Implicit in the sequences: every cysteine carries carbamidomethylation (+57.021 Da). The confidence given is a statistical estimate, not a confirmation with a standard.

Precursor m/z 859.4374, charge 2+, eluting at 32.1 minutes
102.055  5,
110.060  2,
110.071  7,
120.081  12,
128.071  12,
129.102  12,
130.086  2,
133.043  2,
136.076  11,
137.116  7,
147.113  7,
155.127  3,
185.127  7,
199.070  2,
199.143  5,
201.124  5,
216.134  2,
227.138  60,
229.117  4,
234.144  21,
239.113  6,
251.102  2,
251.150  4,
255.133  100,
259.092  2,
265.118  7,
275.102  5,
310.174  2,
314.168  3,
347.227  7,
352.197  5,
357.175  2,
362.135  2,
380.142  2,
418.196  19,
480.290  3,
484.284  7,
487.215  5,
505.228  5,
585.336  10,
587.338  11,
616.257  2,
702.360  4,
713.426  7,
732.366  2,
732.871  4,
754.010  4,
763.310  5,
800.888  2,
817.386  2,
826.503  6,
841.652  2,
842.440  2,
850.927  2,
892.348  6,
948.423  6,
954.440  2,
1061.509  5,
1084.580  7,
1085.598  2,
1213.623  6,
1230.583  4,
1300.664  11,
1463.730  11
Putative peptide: [Delta:H(2)C(2)]-VEYSEEELKTHISK (strong, 85%); else another sequence or form (very weak, 15%)
PTMs: an acetaldehyde adduct on the N-terminus | Taxon: Homo sapiens | Residues the ladder does not order: V1-E2
Peak assignments:
147.11,y1
234.14,y2
347.23,y3
484.28,y4
585.34,y5
713.43,y6
826.50,y7
1084.58,y9
1213.62,y10
1300.66,y11
1463.73,y12
732.37,y12(2+)
255.13,b2
418.20,b3
505.23,b4
763.31,b6
892.35,b7
129.10,y1-18
130.09,y1-17
216.13,y2-18
487.22,b4-18
616.26,b5-18
227.14,a2
850.93,precursor-17(2+)
201.12,internal IS
239.11,internal TH
251.10,internal YS
251.15,internal HI
259.09,internal EE
352.20,internal THI
362.14,internal EYS-18
380.14,internal EYS
480.29,internal LKTH
102.06,immonium E
110.07,immonium H
136.08,immonium Y

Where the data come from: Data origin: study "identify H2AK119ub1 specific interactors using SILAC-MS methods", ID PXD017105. The biological material was derived from Homo sapiens. Experimental condition: strain: HEK293T; material: nuclear extract pull-down; extract: mononucleosome pull-down, in-gel digest; bait: H2AK119ub1 mononucleosome and unmodified H2A mononucleosome mixed. For digestion, trypsin was used. Instrument: Q Exactive, HCD.